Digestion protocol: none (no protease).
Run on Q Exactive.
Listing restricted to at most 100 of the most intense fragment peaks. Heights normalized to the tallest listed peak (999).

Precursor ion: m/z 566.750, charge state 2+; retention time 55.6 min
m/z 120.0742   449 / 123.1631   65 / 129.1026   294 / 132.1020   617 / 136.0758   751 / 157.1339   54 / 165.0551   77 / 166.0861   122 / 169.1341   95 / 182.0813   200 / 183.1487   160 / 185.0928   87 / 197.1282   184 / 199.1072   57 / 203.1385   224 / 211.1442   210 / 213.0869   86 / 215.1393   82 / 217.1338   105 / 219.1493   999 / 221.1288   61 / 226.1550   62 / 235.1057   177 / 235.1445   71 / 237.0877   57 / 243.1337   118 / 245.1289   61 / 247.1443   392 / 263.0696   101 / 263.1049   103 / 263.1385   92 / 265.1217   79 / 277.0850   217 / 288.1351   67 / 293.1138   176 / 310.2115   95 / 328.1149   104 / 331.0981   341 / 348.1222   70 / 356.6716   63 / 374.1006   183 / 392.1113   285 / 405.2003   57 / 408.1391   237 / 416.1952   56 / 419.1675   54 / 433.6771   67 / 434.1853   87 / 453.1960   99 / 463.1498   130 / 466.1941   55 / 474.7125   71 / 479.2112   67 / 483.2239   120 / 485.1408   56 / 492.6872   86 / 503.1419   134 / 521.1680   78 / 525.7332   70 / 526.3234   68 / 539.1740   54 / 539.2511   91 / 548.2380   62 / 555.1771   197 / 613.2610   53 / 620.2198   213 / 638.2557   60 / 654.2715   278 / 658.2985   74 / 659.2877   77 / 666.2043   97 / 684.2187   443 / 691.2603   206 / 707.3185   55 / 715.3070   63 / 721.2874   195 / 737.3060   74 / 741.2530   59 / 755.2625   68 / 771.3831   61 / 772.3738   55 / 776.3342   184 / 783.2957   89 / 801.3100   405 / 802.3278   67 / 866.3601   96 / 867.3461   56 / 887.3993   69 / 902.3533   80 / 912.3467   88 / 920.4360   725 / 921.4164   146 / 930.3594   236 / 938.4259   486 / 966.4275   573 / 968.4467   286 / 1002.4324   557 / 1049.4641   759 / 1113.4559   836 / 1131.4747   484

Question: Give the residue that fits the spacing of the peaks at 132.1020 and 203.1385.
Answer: The residue matching the gap of 71.0365 is alanine (A), residue mass 71.0371.

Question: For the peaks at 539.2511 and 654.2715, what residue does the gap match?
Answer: For a gap of 115.0204, the match is aspartate (D), with residue mass 115.0269.

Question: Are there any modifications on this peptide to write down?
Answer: Yes. To be listed: oxidation on M6.

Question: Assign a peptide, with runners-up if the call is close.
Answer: FVYEDM[+15.9949]EAL
Chance of being right: 99%

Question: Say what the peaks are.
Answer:
mz,ion
219.1493,a2
136.0758,Y immonium
132.1020,y1
801.3100,b6
247.1443,b2
392.1113,int EDM[+15.9949]
654.2715,b5
408.1391,int YED
930.3594,b7
203.1385,y2
555.1771,int YEDM[+15.9949]
374.1006,int EDM[+15.9949]-H2O
921.4164,y8-CH4SO
463.1498,int DM[+15.9949]EA
866.3601,b7-CH4SO
539.2511,b4
783.2957,b6-H2O
912.3467,b7-H2O
902.3533,a7
659.2877,y6-CH4SO
348.1222,int M[+15.9949]EA
479.2112,y4

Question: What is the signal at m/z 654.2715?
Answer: The signal at m/z 654.2715 corresponds to b5, namely the first 5 residues (FVYED), charge 1+.

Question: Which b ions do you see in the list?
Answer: b2, b4, b5, b6 and b7.